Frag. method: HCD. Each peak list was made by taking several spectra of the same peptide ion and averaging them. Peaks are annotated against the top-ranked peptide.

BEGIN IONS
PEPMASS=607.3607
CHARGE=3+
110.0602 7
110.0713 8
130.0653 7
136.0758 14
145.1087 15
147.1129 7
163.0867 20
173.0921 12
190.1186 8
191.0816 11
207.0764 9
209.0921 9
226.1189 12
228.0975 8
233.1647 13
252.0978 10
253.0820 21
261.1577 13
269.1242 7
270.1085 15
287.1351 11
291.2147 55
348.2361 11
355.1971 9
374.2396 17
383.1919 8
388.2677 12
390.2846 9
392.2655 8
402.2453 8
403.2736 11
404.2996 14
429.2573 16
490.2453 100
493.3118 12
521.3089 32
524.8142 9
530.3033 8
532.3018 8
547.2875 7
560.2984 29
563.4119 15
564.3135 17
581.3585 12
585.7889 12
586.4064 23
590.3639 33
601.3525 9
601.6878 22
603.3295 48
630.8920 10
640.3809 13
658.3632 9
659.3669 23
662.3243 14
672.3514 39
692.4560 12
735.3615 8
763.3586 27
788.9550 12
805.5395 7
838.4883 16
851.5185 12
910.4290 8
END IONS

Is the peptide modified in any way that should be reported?
Yes, the peptide carries an iTRAQ 4-plex tag on the N-terminus, an iTRAQ 4-plex tag on K11 and an iTRAQ 4-plex tag on K12.

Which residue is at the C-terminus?
Residue: lysine (K).

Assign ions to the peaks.
y1 +K(itraq4) at 291.2147, y2 +K(itraq4) at 563.4119, y3 +E at 692.4560, y4 +I at 805.5395, y4²⁺ at 403.2736, y6²⁺ +NE at 524.8142, y7²⁺ +I at 581.3585, y8²⁺ +V at 630.8920, y11²⁺ +ANM at 788.9550, b3 +(itraq4)-VAN at 429.2573, b4 +M at 560.2984, b5 +V at 659.3669, a4 at 532.3018, precursor-H2O³⁺ at 601.3525, precursor-NH3³⁺ at 601.6878, tag ion at 145.1087

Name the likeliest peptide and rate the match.
(itraq4)-VANMVINEIEK(itraq4)K(itraq4)
Posterior probability: 99%
Other candidates: none

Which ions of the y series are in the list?
y1, y2, y3, y4, y6, y7, y8 and y11.

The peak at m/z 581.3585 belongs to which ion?
The ion y7²⁺ accounts for m/z 581.3585: the last 7 residues (INEIEKK), charge 2+.

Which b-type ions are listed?
b3, b4 and b5.